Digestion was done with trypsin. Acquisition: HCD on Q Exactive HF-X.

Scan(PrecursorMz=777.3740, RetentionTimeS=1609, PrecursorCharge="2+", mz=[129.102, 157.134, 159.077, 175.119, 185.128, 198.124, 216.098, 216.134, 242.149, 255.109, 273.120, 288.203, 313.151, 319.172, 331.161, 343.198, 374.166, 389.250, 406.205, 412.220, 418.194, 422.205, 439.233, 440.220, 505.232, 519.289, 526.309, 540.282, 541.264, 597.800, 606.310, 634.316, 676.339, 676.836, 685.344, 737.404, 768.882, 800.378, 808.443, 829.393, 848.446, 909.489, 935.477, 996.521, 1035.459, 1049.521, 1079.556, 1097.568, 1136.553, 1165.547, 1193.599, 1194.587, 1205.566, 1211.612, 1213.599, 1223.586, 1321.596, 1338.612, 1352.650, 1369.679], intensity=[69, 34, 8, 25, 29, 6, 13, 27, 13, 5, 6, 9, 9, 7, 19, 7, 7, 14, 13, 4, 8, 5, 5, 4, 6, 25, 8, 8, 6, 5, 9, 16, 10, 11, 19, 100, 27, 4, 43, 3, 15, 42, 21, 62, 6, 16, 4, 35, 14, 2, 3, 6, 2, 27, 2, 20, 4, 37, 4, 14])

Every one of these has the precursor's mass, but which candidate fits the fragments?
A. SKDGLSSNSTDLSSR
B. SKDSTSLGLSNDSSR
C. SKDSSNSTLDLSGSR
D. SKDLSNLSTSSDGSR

(C)
Match counts for b and y ions: 7 for A, 8 for B, 15 for C and 6 for D.

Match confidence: near certain, 99%
Peaks accounted for:
ion	m/z
y1	175.12
y3	319.17
y4	406.21
y5	519.29
y6	634.32
y8	848.45
y9	935.48
y10	1049.52
y11	1136.55
y12	1223.59
y13	1338.61
b2	216.13
b3	331.16
b4	418.19
b10	1035.46
y12-H2O	1205.57
y13-NH3	1321.60
b2-H2O	198.12
b3-H2O	313.15